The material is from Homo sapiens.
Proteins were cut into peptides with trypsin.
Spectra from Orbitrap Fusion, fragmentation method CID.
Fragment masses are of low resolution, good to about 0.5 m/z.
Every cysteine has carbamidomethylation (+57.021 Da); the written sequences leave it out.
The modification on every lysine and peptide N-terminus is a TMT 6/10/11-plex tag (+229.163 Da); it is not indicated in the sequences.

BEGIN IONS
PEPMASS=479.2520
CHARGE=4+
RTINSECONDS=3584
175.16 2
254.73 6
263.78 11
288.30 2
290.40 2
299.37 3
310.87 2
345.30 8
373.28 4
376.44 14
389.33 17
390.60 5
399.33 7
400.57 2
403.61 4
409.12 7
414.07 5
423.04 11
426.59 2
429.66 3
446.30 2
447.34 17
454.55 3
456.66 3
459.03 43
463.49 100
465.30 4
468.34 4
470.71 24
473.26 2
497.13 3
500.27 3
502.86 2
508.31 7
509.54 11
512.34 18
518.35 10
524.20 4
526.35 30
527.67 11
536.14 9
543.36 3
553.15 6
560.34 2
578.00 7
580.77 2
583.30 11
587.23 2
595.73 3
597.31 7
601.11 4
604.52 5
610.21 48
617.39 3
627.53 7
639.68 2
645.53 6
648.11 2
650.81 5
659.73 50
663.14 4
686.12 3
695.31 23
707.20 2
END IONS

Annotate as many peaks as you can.
- 389.33: y3 +TLR
- 526.35: y4 +H
- 263.78: y4^2
- 597.31: y5 +A
- 536.14: y9^2
- 604.52: y10^2 +H
- 345.30: b1 +D
- 473.26: b2 +Q
- 423.04: b5^2 +M(ox)SH
- 610.21: b8^2 +LFN
- 659.73: b9^2 +V
- 695.31: b10^2 +A
- 509.54: b11^3 +H

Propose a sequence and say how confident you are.
- DQM(ox)SHLFNVAHTLR: 99%